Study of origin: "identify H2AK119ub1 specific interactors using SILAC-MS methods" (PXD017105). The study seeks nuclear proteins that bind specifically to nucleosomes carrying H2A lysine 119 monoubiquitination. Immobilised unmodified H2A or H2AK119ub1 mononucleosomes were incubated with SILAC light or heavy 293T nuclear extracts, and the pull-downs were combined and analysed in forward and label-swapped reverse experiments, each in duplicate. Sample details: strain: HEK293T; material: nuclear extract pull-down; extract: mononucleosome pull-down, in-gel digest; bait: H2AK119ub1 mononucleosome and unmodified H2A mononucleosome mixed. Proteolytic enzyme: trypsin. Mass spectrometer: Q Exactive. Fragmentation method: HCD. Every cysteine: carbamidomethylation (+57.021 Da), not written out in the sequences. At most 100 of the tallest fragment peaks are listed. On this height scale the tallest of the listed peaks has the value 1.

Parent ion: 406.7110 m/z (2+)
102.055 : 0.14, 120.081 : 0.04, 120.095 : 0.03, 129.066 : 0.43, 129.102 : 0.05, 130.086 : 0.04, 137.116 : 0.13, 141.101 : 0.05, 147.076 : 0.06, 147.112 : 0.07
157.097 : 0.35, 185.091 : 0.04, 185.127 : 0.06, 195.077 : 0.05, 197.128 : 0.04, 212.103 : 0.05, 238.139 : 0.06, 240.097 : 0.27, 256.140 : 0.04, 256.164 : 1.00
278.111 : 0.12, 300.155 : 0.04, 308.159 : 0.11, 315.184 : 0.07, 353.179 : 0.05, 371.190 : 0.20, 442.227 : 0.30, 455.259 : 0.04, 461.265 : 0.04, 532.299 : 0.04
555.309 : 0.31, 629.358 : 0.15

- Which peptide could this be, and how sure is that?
  EQLADAR[+10.0083]
Confidence: confident
Next best: none

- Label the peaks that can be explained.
  185.127 -> y1; 256.164 -> y2; 555.309 -> y5; 371.190 -> b3; 442.227 -> b4; 240.097 -> b2-H2O; 353.179 -> b3-H2O; 102.055 -> a1; 300.155 -> internal LAD

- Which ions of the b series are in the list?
  b3 and b4.

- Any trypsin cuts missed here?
  No, none.

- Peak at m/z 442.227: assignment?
  m/z 442.227 is b4: the first 4 residues (EQLA), charge 1+.